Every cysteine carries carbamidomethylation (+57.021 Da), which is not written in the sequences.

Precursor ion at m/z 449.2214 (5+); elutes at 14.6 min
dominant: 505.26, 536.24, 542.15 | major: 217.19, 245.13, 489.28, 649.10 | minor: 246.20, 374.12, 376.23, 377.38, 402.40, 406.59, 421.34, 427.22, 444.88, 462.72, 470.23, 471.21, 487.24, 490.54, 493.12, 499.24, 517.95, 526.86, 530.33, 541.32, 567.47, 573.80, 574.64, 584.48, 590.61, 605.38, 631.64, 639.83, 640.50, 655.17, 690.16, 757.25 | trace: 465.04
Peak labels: 526.86 [y9++] | 584.48 [y10++] | 649.10 [y11++] | 757.25 [y13++] | 505.26 [y13+++] | 245.13 [b2+] | 489.28 [b4+] | 217.19 [a2+] | 374.12 [b3+ or y3+]
Potential peptides:
1. LMEDLQSEEDKGNHQNKVK (almost certain, 99%)
Mods: none
Molecular formula: C92H152N28O35S
Calculated monoisotopic mass: 2241.0696 Da
Precursor mass error: +0.5 ppm
Intensity explained: 37%
Backbone bonds with an ion: 6 of 18
Source protein: Myosin-4 (unc-54, P02566)
Protein positions: 1015-1033
Taxon: Caenorhabditis elegans
Neutral mass: 2241.071 Da

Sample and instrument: The sample comes from Caenorhabditis elegans. The sample: strain: N2; genotype: wild type; material: whole worms; time: young adult; extract: amyloid enrichment (water-recovered, NaCl-precipitated insoluble fraction). enzyme=trypsin. How were the spectra acquired? On Orbitrap Fusion Lumos, using HCD. Fragments were measured at unit resolution, so match them within 0.5 m/z.